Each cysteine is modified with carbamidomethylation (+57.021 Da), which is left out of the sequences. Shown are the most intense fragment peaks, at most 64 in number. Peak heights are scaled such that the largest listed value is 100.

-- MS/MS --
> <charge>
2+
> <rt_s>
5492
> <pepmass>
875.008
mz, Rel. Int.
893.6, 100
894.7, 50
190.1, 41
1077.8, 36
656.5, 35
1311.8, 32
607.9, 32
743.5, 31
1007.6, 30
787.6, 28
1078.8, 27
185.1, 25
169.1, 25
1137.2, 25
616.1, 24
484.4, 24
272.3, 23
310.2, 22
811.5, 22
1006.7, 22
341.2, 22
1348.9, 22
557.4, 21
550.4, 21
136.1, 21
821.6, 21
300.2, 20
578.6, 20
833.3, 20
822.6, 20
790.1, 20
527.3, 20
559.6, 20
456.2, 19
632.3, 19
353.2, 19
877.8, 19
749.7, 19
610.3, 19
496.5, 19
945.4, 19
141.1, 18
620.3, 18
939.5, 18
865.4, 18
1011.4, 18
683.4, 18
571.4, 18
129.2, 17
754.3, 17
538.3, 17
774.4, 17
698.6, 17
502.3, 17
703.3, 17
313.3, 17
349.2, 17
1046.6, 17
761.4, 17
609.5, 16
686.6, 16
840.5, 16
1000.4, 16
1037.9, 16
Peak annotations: 893.6 is y9; 894.7 is y9 M+1; 1077.8 is y11; 743.5 is b7; 1078.8 is y11 M+1; 484.4 is b4-H2O; 272.3 is y2 or a2; 1006.7 is y10; 1348.9 is y14; 300.2 is b2; 527.3 is y5; 456.2 is y4; 502.3 is b4
Candidate: LWTTGLAIPVGIAPSPR
Confidence: confident
Could also be: n/a
Modified residues: none
Intensity explained: 28%
Bond coverage: 8 of 16
Taxon: Toxoplasma gondii
Order taken from the database: L1-W2, G5-L6, P9-I12, P14-R17

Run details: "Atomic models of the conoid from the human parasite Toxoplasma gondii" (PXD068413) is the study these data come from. The material is from Toxoplasma gondii. Digestion protease: trypsin. The mass spectrometer was Orbitrap Eclipse. MS2 resolution: low (0.5 m/z tolerance).